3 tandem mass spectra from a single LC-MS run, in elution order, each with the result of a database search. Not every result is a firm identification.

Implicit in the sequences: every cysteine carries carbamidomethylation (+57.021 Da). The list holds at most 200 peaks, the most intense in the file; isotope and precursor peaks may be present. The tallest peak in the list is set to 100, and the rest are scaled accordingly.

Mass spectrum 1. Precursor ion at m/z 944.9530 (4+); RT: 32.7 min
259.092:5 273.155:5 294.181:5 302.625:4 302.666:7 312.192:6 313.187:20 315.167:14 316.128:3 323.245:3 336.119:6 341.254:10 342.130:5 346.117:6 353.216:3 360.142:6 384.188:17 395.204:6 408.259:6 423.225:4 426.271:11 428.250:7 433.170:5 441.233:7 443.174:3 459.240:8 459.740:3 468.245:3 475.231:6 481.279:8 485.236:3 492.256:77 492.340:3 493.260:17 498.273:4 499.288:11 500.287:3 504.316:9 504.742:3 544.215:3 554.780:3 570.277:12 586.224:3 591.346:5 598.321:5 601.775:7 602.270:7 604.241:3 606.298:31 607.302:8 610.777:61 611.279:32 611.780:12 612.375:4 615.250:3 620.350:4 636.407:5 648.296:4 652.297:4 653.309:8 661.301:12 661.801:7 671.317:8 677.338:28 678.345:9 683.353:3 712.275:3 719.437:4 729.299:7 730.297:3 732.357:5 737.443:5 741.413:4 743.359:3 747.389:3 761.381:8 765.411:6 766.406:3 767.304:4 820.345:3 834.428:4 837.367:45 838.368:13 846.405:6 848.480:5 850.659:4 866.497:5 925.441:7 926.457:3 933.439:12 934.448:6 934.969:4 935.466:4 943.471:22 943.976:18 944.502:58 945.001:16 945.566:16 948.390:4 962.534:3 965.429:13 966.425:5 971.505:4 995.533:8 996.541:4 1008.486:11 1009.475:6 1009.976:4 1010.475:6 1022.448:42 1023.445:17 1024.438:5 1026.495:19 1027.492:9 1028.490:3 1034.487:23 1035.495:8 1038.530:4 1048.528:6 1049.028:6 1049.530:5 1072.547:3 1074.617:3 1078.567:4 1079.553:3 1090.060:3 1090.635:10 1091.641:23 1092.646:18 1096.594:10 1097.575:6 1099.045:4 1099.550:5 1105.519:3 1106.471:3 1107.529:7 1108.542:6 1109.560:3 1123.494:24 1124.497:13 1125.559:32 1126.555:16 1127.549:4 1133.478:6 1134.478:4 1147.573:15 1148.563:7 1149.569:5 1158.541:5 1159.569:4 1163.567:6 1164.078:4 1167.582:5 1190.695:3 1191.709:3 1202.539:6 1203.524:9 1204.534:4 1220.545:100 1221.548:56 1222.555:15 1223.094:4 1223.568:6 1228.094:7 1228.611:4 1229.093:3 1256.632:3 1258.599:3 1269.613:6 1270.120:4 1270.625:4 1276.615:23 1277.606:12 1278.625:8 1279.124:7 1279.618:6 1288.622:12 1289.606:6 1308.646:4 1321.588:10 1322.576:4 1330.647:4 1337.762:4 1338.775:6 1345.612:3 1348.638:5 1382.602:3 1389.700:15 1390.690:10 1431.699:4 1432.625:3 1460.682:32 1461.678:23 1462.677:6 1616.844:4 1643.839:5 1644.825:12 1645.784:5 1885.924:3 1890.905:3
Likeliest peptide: no confident match
Precursor neutral mass: 3775.783 Da
Part of the spectrum fits: SVQLAIEITSNSQEAAAR (2+), giving 315.167 b3; 428.250 b4; 499.288 b5; 612.375 b6; 741.413 b7; 846.405 y8; 933.439 y9; 1034.487 y10; 1147.573 y11; 1276.615 y12; 1389.700 y13

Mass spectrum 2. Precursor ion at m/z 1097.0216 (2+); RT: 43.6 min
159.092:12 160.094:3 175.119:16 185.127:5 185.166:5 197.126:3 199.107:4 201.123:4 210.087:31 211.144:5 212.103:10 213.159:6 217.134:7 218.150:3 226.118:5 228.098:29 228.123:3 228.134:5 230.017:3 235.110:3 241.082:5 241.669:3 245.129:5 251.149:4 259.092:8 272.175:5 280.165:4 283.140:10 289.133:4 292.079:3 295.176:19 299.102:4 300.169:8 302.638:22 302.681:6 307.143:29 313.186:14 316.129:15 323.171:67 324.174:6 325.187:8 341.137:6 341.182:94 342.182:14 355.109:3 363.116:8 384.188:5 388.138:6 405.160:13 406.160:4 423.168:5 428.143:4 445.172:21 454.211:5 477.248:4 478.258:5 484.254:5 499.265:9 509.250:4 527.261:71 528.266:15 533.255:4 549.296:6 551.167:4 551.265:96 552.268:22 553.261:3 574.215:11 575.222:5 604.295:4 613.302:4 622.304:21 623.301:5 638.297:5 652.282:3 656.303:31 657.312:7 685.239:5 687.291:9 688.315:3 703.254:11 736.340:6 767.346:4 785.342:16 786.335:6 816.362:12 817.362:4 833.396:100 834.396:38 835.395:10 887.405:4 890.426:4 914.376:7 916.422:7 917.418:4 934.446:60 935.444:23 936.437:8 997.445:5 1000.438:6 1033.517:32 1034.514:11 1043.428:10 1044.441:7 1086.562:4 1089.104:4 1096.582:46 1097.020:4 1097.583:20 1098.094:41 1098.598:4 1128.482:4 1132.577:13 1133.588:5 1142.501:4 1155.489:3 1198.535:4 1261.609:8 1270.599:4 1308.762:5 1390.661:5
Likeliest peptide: no confident match
Precursor neutral mass: 2192.029 Da

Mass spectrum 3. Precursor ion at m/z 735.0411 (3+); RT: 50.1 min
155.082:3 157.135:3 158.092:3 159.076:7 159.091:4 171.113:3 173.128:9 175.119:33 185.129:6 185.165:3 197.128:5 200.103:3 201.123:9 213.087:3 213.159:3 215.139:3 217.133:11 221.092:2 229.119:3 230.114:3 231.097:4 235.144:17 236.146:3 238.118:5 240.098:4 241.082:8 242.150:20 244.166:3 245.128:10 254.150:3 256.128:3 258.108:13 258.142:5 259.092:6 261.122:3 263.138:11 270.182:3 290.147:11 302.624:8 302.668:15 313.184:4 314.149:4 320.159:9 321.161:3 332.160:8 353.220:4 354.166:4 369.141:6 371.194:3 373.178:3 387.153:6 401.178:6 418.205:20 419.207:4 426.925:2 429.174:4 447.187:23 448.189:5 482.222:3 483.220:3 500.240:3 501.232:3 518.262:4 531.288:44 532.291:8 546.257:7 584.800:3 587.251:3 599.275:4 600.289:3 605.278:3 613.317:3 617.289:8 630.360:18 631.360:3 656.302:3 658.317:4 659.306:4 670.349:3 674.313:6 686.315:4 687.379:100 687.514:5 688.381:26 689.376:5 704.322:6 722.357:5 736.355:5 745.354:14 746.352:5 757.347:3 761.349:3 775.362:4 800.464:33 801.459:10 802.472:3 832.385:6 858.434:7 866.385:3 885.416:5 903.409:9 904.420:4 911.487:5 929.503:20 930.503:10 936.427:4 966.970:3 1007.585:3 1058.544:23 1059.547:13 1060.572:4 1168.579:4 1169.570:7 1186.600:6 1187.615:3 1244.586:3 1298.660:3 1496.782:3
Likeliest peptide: no reliable match
Precursor neutral mass: 2202.101 Da

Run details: The sample analysed here came from Echinococcus multilocularis. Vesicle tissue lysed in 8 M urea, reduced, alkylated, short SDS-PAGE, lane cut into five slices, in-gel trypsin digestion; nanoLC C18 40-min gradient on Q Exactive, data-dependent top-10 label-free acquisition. Sample details: material: metacestode vesicle tissue; method: nanoLC C18, Q Exactive, data-dependent label-free. Proteins were proteolysed with trypsin. The fragmentation method was HCD.